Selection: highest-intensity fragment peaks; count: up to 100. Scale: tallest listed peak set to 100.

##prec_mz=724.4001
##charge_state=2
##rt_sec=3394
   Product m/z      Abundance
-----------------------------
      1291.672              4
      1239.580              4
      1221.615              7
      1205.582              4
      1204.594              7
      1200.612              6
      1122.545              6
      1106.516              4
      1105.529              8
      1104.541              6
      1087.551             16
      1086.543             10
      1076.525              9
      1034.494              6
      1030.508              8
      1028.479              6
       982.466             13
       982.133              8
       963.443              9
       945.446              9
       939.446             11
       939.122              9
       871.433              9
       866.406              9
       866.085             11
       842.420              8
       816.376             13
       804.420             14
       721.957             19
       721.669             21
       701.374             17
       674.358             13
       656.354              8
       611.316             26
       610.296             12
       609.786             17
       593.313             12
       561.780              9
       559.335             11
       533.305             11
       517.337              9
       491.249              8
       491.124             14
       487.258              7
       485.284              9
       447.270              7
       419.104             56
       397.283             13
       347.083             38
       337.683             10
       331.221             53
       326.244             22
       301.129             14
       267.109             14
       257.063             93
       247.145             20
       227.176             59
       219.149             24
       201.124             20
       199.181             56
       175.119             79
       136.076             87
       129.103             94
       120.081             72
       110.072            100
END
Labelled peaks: y1 = 175.119, y2 = 331.221, y4 = 559.335, y5 = 674.358, y9 = 1122.545, y9(2+) = 561.780, y10 = 1221.615, y10(2+) = 611.316, b2 = 227.176, b3 = 326.244, b4 = 397.283, y5-18 = 656.354, y7-17 = 871.433, y8-17 = 1034.494, y9-18 = 1104.541, y9-17 = 1105.529, y10-17 = 1204.594, a2 = 199.181, imm. Y = 136.076
Putative peptide: LIVAYVDDLDRR
Confidence: 99%
Mods: none
Chemical formula: C64H106N18O20
Calculated monoisotopic mass: 1446.7831 Da
Error: +1.8 ppm
Share of listed intensity explained: 35%
Backbone bonds with an ion: 7 of 11
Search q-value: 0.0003
Protein: Transcription elongation regulator 1 (Tcerg1, Q8CGF7)
Location: 1072-1083
Taxon: Mus musculus
Observed mass: 1446.786 Da
Stretches of unproven order: Y5-D7, L9-D10

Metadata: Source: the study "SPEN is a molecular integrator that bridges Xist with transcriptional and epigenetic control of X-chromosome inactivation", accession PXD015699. This one is from Mus musculus. Recorded for this sample: material: nuclear extract; extract: GFP-trap immunoprecipitate. Proteins were cut into peptides with trypsin. The instrument in this experiment was Q Exactive HF-X; ions were fragmented by HCD.